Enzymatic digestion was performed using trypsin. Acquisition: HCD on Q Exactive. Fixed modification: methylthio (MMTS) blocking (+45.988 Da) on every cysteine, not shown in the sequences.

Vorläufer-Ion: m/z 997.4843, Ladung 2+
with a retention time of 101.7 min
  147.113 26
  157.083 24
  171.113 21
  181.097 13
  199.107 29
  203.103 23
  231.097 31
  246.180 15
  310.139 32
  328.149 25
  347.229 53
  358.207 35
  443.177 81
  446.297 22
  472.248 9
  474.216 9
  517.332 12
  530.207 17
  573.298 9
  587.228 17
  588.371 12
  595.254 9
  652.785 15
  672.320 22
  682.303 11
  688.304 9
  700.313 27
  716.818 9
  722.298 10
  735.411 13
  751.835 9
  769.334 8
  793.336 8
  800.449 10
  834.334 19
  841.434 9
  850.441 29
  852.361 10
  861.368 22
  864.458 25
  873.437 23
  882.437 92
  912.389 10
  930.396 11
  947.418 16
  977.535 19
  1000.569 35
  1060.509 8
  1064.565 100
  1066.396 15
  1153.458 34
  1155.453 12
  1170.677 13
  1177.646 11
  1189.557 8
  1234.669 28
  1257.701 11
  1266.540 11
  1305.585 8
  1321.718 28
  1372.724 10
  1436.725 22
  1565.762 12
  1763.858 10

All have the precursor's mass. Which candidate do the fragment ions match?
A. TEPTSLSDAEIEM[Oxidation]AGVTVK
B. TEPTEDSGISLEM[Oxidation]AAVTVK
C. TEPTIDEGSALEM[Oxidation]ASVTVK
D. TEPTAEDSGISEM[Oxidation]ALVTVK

Pick B, TEPTEDSGISLEM[Oxidation]AAVTVK. Matching b and y ions: 10 for A, 18 for B, 11 for C and 9 for D.

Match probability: 0.99
Peaks accounted for:
y10: 1064.57
y17^2: 882.44
internal-PTED: 443.18
y3: 347.23
y10-CH4SO: 1000.57
b3-H2O: 310.14
b2: 231.10
y17-CH4SO^2: 850.44
internal-PT: 199.11
y12: 1234.67
y1: 147.11
b3: 328.15
a2: 203.10
y17-H2O^2: 873.44
y14: 1436.73
y4: 446.30
internal-GI: 171.11
y9: 977.54
internal-PTEDS: 530.21
internal-PTEDSG: 587.23
y2: 246.18
y12-CH4SO: 1170.68
internal-PT-H2O: 181.10
y7: 735.41
y15: 1565.76
y5: 517.33
y6: 588.37
y11: 1177.65
b9: 930.40
y13-CH4SO: 1257.70
y17: 1763.86
y14-CH4SO: 1372.72
b9-H2O: 912.39
y8-CH4SO: 800.45